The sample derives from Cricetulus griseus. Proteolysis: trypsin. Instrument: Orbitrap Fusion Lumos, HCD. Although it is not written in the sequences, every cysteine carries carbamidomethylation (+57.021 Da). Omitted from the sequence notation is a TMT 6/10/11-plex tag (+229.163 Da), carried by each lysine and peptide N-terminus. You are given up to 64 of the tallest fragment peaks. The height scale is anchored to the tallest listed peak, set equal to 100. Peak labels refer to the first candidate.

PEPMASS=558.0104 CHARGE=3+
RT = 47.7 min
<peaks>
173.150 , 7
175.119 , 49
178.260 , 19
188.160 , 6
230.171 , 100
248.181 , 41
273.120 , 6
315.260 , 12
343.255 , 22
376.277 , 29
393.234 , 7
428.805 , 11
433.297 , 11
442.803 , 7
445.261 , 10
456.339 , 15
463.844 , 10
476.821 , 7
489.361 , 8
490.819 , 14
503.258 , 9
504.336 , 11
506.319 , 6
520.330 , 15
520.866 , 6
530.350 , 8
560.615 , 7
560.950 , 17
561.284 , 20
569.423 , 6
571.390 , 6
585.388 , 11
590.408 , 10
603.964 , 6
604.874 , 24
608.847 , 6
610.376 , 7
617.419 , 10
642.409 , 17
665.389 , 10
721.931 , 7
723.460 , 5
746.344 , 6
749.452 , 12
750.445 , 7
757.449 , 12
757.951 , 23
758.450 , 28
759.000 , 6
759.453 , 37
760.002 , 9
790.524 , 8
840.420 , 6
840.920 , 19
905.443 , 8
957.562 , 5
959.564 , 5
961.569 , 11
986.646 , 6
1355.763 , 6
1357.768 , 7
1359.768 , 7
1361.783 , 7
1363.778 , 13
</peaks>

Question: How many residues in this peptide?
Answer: 10 amino acid residues.

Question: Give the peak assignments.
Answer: [(175.119, "y1 +R"), (503.258, "y4 +NVD"), (746.344, "y6 +NE"), (608.847, "y8^2+ +LK"), (665.389, "y9^2+ +I"), (343.255, "b1 +L"), (456.339, "b2 +I"), (569.423, "b3 +L"), (463.844, "b4^2+ +K"), (520.866, "b5^2+ +N"), (585.388, "b6^2+ +E"), (642.409, "b7^2+ +N"), (749.452, "b9^2+ +VD"), (273.120, "y2-17"), (315.260, "a1"), (230.171, "tag ion")]

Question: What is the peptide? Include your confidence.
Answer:
* LILKNENVDR (0.99)

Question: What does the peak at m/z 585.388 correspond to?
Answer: Peak at m/z 585.388, assigned b6^2+: the first 6 residues (LILKNE), charge 2+.

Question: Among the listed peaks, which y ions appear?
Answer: y1, y4, y6, y8 and y9.